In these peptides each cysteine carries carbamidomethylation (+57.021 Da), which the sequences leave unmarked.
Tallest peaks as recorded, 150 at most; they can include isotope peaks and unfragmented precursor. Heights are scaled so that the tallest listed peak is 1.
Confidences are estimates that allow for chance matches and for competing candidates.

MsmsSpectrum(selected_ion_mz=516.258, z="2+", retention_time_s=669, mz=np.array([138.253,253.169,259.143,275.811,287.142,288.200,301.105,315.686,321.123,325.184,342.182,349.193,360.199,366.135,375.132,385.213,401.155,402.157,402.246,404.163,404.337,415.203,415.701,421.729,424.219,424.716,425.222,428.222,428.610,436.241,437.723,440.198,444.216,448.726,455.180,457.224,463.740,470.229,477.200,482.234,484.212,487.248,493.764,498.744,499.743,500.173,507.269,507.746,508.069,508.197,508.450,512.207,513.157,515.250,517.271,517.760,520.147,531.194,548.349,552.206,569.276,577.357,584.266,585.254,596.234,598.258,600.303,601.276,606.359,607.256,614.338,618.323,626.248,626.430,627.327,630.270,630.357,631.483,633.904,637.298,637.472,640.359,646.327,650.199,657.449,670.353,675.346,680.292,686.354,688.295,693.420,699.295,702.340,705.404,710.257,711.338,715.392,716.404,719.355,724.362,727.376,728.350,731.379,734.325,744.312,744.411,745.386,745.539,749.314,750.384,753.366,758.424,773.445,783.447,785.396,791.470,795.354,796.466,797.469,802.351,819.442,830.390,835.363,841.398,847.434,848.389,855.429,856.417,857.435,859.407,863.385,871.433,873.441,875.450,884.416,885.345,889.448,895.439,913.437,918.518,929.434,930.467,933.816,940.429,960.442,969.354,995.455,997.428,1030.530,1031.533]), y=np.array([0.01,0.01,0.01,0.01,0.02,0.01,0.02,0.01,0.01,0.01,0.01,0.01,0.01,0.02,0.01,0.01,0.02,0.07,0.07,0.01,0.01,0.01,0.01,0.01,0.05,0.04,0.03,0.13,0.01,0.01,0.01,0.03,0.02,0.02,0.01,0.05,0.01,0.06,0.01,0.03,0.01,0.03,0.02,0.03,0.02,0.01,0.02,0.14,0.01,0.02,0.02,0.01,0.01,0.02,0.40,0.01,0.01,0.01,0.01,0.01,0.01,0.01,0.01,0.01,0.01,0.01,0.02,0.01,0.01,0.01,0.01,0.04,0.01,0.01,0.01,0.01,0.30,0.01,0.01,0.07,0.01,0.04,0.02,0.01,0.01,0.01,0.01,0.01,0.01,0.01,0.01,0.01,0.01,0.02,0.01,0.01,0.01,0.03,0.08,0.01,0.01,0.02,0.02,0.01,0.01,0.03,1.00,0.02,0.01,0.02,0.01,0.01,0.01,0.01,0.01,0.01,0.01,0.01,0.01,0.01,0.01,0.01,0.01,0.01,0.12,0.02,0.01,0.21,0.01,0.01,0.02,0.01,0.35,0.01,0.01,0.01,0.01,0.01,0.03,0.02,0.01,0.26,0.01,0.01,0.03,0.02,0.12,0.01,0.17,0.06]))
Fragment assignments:
  288.200 y2+ +IR
  402.246 y3+ +N
  259.143 y4++ +D
  630.357 y5+ +I
  315.686 y5++
  745.386 y6+ +D
  873.441 y7+ +Q
  930.467 y8+ +G
  402.157 b4+
  630.270 b6+ +ID
  744.312 b7+ +N
  385.213 y3-NH3+
  727.376 y6-H2O+
  728.350 y6-NH3+
  855.429 y7-H2O+
  856.417 y7-NH3+
  428.222 y7-H2O++
  913.437 y8-NH3+
  457.224 y8-NH3++
  507.746 precursor-NH3++
Proposed sequence: TGQDIDNIR, 99%
PTMs: none
Calculated mass: 1030.5043 Da
Share of listed intensity explained: 50%
Cleavages seen: 7 of 8
Observed mass: 1030.501 Da

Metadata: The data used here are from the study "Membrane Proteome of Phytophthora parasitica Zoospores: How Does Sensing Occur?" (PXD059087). The sample originates from Phytophthora nicotianae. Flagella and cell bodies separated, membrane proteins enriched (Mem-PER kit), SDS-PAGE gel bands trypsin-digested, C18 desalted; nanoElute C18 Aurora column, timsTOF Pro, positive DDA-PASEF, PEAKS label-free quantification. Experimental condition: material: zoospore cell body membrane fraction; time: zoospore stage; medium: V8 liquid medium, then 2% water agar for 7 days, zoospores released in water; extract: membrane-enriched (Mem-PER), SDS-PAGE gel band in-gel tryptic digest. The protease here was trypsin. Analysis was carried out on timsTOF Pro.